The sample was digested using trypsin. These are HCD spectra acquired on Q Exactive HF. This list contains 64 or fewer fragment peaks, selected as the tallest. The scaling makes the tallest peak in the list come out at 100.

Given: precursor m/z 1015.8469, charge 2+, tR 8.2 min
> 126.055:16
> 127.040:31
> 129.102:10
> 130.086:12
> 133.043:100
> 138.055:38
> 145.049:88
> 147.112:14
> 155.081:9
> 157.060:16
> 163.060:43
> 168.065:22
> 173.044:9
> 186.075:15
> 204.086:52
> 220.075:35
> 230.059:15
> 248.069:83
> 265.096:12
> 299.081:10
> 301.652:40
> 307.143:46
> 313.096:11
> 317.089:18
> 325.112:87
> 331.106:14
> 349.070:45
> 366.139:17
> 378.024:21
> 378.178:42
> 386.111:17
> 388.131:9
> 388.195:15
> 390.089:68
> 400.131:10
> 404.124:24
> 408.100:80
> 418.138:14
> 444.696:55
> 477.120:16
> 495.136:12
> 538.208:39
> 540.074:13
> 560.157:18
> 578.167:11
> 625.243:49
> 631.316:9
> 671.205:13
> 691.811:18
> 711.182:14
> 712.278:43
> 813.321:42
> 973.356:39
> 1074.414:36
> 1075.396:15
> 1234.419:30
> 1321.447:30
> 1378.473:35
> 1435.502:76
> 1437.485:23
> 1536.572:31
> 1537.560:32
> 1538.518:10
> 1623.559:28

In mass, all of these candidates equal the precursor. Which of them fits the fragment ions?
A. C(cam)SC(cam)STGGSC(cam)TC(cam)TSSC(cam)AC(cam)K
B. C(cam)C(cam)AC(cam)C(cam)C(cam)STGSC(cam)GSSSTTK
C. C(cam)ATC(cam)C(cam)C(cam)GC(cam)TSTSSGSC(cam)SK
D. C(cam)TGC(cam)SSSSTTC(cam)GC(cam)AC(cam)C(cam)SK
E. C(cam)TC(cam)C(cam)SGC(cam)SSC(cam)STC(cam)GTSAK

Option: A; peptide: C(cam)SC(cam)STGGSC(cam)TC(cam)TSSC(cam)AC(cam)K.

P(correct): 99%
What each peak is: 129.102 y1-H2O, 130.086 y1-NH3, 133.043 a1, 147.112 y1, 220.075 a2, 230.059 b2-H2O, 248.069 b2, 307.143 y2, 378.178 y3, 390.089 b3-H2O, 408.100 b3, 477.120 b4-H2O, 495.136 b4, 538.208 y4, 578.167 b5-H2O, 625.243 y5, 712.278 y6, 813.321 y7, 973.356 y8, 1074.414 y9, 1234.419 y10, 1321.447 y11, 1378.473 y12, 1435.502 y13, 1536.572 y14, 1623.559 y15